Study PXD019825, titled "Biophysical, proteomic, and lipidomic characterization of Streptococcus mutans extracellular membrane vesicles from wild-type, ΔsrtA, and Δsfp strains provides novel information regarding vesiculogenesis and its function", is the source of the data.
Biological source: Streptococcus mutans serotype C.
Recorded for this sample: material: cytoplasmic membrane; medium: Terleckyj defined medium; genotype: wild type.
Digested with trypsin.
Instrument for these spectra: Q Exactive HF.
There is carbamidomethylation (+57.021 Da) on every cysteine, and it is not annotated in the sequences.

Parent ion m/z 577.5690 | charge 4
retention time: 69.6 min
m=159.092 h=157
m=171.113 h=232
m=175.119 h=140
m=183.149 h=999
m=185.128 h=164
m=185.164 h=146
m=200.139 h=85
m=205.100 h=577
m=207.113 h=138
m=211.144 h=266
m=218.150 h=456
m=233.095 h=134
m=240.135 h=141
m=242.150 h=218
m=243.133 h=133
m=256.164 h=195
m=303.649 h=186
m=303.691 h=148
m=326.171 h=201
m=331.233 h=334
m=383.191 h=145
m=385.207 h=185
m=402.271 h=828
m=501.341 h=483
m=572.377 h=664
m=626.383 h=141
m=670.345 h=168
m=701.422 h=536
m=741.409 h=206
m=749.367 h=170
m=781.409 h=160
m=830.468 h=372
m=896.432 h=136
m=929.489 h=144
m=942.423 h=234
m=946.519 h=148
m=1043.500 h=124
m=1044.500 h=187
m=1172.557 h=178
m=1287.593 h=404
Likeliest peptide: AALEKIDSTKAYSVEEAVALAK
Confidence: 99%
Also possible: -
Modified residues: none; Elemental formula: C102H171N25O35; Monoisotopic mass: 2306.2369 Da; Precursor error: +4.3 ppm; Matched intensity: 50%; Bonds covered: 12 of 21; Protein: Large ribosomal subunit protein uL1 (rplA, Q8DSY0); Protein positions: 10-31; Observed mass: 2306.247 Da
Annotation: y4 402.271; y6 572.377; y7 701.422; y5 501.341; y2 218.150; y8 830.468; y3 331.233; AV internal 171.113; AVA internal 242.150; b7 741.409; b3 256.164; b4 385.207; AL internal 185.128; b9 929.489; b6 626.383; LE internal 243.133; y2-H2O 200.139